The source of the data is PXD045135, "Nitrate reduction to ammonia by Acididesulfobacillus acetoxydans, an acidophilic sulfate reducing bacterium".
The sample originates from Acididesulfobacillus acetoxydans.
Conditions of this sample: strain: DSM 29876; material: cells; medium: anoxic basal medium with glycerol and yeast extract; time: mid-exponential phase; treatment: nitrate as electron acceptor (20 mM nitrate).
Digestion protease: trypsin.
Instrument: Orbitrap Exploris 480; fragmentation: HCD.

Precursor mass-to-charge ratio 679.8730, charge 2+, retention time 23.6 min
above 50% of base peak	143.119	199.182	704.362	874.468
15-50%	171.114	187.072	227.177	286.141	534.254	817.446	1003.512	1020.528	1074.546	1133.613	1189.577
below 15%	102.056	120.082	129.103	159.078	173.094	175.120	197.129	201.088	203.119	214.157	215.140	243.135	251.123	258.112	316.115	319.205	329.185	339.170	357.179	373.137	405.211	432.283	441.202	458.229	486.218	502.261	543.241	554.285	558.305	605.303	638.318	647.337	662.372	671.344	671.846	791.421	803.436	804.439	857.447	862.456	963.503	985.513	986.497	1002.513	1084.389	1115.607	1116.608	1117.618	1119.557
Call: EILEAVVTNGTGR
Estimated probability: 98%
Modified residues: none | Elemental formula: C57H99N17O21 | Monoisotopic mass: 1357.7201 Da | Bond coverage: 7 of 12 | Source protein: Penicillin binding protein transpeptidase domain (DEACI_0195, A0A8S0WQV9) | Position in protein: 475-487 | Organism: Acididesulfobacillus acetoxydans | Order not shown by the fragments: E1-I2, T8-G12
Annotated peaks: 102.056 = a1, 175.120 = y1, 215.140 = a2, 243.135 = b2, 502.261 = y10²⁺, 605.303 = y6, 671.344 = precursor-NH3²⁺, 704.362 = y7, 803.436 = y8, 857.447 = y9-NH3, 874.468 = y9, 985.513 = y10-H2O, 986.497 = y10-NH3, 1003.512 = y10, 1116.608 = y11, 1117.618 = y11 isotope
Probable co-eluting peptide: IILGTAETEIATK, 2+, precursor 680.39. Ions: 227.177 = b2, 432.283 = y4, 662.372 = y6, 862.456 = y8, 963.503 = y9